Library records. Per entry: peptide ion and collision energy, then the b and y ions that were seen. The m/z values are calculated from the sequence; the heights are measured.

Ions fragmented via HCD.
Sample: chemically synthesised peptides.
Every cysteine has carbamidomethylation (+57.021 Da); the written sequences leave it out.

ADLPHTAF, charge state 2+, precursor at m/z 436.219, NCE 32
[166.09,53] y1
[187.07,64] b2
[237.12,5] y2
[300.16,5] b3
[318.16,13] b6^2+
[343.19,3] y6^2+
[475.23,55] y4
[534.27,2] b5
[572.28,100] y5
[635.31,11] b6
[685.37,21] y6
[706.35,3] b7
[800.39,14] y7

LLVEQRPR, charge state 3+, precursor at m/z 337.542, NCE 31
[175.12,21] y1
[227.18,4] b2
[272.17,14] y2
[278.67,36] y4^2+
[343.19,12] y5^2+
[392.72,100] y6^2+
[428.27,2] y3
[449.27,81] y7^2+
[556.33,3] y4
[685.37,8] y5

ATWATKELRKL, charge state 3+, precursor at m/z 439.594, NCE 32
[132.10,2] y1
[173.09,39] b2
[260.20,9] y2
[265.19,6] y4^2+
[359.17,10] b3
[393.76,22] y6^2+
[416.30,14] y3
[444.29,48] y7^2+
[479.81,100] y8^2+
[529.29,9] b9^2+
[529.38,42] y4
[572.85,87] y9^2+
[593.34,5] b10^2+
[623.37,33] y10^2+
[658.42,81] y5
[786.52,37] y6
[887.57,53] y7
[958.60,40] y8

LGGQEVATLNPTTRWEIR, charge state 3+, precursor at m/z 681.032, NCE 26
[171.11,6] b2
[175.12,1] y1
[228.13,2] b3
[288.20,6] y2
[356.19,9] b4
[485.24,8] b5
[529.79,6] y8^2+
[584.30,6] b6
[586.81,8] y9^2+
[643.35,10] y10^2+
[693.88,28] y11^2+
[729.40,100] y12^2+
[778.93,57] y13^2+
[843.45,54] y14^2+
[907.48,4] y15^2+
[935.99,17] y16^2+
[964.50,36] y17^2+